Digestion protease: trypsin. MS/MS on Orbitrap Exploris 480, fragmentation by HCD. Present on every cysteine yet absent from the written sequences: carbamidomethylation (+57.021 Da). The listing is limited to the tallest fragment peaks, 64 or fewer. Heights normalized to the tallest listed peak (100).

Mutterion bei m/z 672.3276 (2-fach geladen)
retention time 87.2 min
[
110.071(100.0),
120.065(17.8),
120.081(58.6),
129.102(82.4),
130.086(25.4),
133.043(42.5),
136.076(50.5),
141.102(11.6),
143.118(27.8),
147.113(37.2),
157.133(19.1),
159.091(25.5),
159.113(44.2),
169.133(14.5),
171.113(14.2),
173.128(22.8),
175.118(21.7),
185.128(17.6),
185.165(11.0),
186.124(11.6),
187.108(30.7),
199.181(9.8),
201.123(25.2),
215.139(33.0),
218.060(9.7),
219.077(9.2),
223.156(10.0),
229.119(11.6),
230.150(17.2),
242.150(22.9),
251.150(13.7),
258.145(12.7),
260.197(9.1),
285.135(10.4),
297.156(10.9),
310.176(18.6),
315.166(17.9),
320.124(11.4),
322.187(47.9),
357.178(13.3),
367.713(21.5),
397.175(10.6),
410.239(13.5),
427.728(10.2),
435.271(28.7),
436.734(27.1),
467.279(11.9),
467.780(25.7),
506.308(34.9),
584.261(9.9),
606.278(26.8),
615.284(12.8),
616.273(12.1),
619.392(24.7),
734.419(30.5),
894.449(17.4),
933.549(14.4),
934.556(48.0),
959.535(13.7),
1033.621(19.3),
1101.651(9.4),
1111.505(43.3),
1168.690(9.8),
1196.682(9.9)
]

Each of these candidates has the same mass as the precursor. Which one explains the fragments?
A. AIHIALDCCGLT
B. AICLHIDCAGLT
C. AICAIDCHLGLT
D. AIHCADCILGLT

The peptide is AIHIALDCCGLT (A). Matched b and y ions by option: 10 for A, 3 for B, 3 for C and 4 for D.

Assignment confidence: secure
Assignments:
- 120.065: y1
- 185.128: b2
- 322.187: b3
- 435.271: b4
- 506.308: b5
- 619.392: b6
- 734.419: b7
- 367.713: b7²⁺
- 894.449: b8
- 1111.505: b10
- 215.139: y2-H2O
- 157.133: a2
- 110.071: immonium H
- 133.043: immonium C(cam)